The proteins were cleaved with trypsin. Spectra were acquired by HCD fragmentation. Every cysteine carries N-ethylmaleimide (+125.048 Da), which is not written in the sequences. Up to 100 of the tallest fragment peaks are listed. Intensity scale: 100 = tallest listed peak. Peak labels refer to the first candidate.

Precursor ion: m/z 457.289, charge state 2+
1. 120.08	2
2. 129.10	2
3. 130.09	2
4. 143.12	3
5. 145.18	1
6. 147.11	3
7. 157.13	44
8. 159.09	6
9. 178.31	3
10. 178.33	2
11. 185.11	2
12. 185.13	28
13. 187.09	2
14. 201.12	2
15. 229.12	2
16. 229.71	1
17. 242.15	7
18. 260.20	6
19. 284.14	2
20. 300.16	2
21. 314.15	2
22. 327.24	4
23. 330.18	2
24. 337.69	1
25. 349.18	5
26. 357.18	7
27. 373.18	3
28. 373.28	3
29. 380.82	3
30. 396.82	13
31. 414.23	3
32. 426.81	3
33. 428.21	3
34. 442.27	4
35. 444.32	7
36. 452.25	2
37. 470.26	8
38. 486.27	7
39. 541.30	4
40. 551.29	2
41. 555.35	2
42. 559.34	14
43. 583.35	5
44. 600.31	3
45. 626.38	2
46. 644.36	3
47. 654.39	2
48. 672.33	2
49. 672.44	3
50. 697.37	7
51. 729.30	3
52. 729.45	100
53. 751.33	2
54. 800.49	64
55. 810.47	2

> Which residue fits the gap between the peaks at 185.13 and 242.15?
The gap comes to 57.02. The residue that fits is glycine (G), residue mass 57.02.

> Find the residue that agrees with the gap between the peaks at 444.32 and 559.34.
The gap equals 115.02 and corresponds to aspartate (D), which has a residue mass of 115.03.

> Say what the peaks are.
{"147.11": "y1", "260.20": "y2", "373.28": "y3", "444.32": "y4", "559.34": "y5", "729.45": "y7", "800.49": "y8", "185.13": "b2", "242.15": "b3", "470.26": "b5", "541.30": "b6", "654.39": "b7", "129.10": "y1-H2O", "130.09": "y1-NH3", "452.25": "b5-H2O", "157.13": "a2", "442.27": "a5", "626.38": "a7", "201.12": "int(ID-CO)", "229.12": "int(ID)", "300.16": "int(IDA)", "357.18": "int(AGID)"}

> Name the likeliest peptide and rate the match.
LAGIDALLK
Reliability: high